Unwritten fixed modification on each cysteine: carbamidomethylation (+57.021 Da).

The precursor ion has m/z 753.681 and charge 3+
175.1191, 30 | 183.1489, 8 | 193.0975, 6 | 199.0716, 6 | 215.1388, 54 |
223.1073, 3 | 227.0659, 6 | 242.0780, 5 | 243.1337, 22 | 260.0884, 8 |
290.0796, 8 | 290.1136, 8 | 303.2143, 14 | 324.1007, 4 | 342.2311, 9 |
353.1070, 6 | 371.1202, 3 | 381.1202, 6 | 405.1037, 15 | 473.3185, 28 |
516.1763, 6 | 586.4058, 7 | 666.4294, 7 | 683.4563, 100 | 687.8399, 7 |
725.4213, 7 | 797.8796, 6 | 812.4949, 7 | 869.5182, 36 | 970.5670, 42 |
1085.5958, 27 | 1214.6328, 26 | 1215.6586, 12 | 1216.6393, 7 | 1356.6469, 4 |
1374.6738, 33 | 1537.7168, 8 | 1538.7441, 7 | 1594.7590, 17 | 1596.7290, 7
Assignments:
* 175.12 = y1
* 215.14 = a2
* 242.08 = internal DGS-H2O
* 243.13 = b2
* 260.09 = internal DGS
* 290.08 = internal CE
* 303.21 = y2
* 324.10 = internal YC
* 342.23 = y6 2+
* 381.12 = internal GYC
* 473.32 = y4
* 586.41 = y5
* 666.43 = y6-NH3
* 683.46 = y6
* 687.84 = y12 2+
* 797.88 = y14 2+
* 812.49 = y7
* 869.52 = y8
* 970.57 = y9
* 1085.60 = y10
* 1214.63 = y11
* 1356.65 = y12-H2O
* 1374.67 = y12
* 1537.72 = y13
* 1594.76 = y14
Sequence: IEDGSYGYCEDTGEPIGLKR
Match confidence: firm
Alternative assignments: none close
PTMs: only the fixed ones
Calculated monoisotopic mass: 2258.0161 Da
Explained intensity: 83%
Backbone bonds with an ion: 14 of 19
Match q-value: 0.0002
From protein: RNA polymerase-binding transcription factor DksA (dksA, A0A1I7N342)
Position in protein: 207-226
Residues the ladder does not order: I1-E2, D3-Y6, G17-L18

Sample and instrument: Sample species: Hyphomicrobium sp. MC8b. Sample details: strain: MC8b; material: cells; medium: mineral minimal medium; time: exponential phase; genome: PRJEB40967. Peptides were produced with trypsin as the protease. MS instrument: Q Exactive HF.